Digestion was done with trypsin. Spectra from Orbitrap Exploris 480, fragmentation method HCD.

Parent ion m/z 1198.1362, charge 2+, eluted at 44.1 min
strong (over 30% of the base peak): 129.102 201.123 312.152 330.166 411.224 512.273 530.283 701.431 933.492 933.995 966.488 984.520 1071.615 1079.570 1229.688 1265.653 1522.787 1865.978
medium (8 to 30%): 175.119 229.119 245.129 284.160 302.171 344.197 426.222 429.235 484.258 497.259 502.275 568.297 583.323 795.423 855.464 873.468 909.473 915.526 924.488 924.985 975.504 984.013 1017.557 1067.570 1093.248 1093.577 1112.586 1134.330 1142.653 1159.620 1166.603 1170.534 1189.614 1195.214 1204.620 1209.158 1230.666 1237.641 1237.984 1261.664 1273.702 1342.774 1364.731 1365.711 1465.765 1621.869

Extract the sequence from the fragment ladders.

The neutral mass of the precursor (m/z 1198.1362, 2+) is 2394.258 Da.

In the y series, reading runs from the C-terminus and begins at water plus a proton (19.018):
y1 175.119: +156.101 = R
y3 426.222: +251.103 = a gap that may be H + N (this step gives no order)
y4 497.259: +71.037 = A
y5 568.297: +71.038 = A
y? 795.423: +227.126 = a gap that may be A + R, or L/I + N, or Q + V (this step gives no order)
y? 909.473: +114.050 = N
y? 966.488: +57.015 = G
y? 1079.570: +113.082 = L/I
y? 1265.653: +186.083 = W
y? 1364.731: +99.078 = V
y? 1465.765: +101.034 = T
y? 1522.787: +57.022 = G
y? 1621.869: +99.082 = V
y? 1865.978: +244.109 = a gap that may be F + P, or L/I + M (this step gives no order)
Between the last y ion and the whole peptide (MH+): 529.29 = a stretch that the mass alone does not identify

In the b series, reading runs from the N-terminus and begins at a proton (1.007):
b2 229.119: +228.112 = a gap that may be D + L/I, or E + V, or M + P (this step gives no order)
b3 330.166: +101.047 = T
b4 429.235: +99.069 = V
b5 530.283: +101.048 = T
b? 873.468: +343.185 = a stretch that the mass alone does not identify

So far the sequence reads {228.112}TVT{244.109}VGTVWLGN{227.126}AA{251.103}R, with masses in place of the unread parts. L stands for leucine or isoleucine, which have the same mass.

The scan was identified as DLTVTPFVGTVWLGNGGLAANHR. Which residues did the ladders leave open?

Gap 228.112 -> DL (228.111)
Gap 244.109 -> PF (244.121)
Gap 227.126 -> GGL (227.127)
Gap 251.103 -> NH (251.102)
Peptide mass: 2394.244 Da (calculated).

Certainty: 0.99
Fragment annotation:
175.119	y1
201.123	a2
229.119	b2
245.129	PF internal
302.171	a3
312.152	b3-H2O
330.166	b3
344.197	PFV internal
411.224	b4-H2O
426.222	y3
429.235	b4
497.259	y4
512.273	b5-H2O
530.283	b5
568.297	y5
795.423	y8
855.464	b8-H2O
873.468	b8
909.473	y9
924.488	y18-H2O²⁺
924.985	y18-NH3²⁺
933.492	y18²⁺
933.995	y18²⁺ 13C
966.488	y10
975.504	y19-NH3²⁺
984.013	y19²⁺
984.520	y19²⁺ 13C
1079.570	y11
1189.614	parent-NH3²⁺
1265.653	y12
1364.731	y13
1465.765	y14
1522.787	y15
1621.869	y16
1865.978	y18